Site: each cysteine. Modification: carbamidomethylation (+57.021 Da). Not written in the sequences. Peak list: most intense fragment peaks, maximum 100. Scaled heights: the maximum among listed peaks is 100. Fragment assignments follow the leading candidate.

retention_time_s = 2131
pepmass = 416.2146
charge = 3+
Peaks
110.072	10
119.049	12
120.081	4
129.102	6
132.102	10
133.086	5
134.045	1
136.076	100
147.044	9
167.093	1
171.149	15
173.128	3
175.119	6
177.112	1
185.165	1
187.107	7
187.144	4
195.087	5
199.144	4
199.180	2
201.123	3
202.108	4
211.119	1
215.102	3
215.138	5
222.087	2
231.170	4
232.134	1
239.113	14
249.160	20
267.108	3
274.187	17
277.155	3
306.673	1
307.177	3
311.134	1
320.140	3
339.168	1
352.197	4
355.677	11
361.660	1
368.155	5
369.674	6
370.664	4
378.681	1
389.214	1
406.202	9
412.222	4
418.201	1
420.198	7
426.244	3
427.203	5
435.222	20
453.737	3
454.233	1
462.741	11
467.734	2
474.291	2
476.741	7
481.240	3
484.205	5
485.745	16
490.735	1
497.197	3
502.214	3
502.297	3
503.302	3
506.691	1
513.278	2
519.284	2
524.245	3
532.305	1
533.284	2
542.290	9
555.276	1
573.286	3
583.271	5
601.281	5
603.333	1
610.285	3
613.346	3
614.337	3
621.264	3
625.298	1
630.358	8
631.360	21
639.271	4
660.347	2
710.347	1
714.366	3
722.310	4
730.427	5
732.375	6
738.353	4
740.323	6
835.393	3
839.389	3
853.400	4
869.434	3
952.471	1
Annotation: imm. H 110.072, y1 132.102, imm. Y 136.076, y2 231.170, a2 249.160, b2 277.155, int(LTH) 352.197, int(THE) 368.155, y7++ 435.222, y4 474.291, y8-H2O++ 476.741, int(LTHE) 481.240, y8++ 485.745, int(THEE) 497.197, int(EEKD) 502.214, int(HEEK) 524.245, y9-H2O++ 533.284, y9++ 542.290, y5 603.333, y6-H2O 714.366, y6 732.375, y7 869.434, y8-H2O 952.471
Proposed peptide: YLTHEEKDVL 99%
Modifications: none
Elemental formula: C56H87N13O19
Calculated mass: 1245.6241 Da
Precursor error: -1.7 ppm

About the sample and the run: The sample analysed here came from Homo sapiens. Acquired with HCD fragmentation.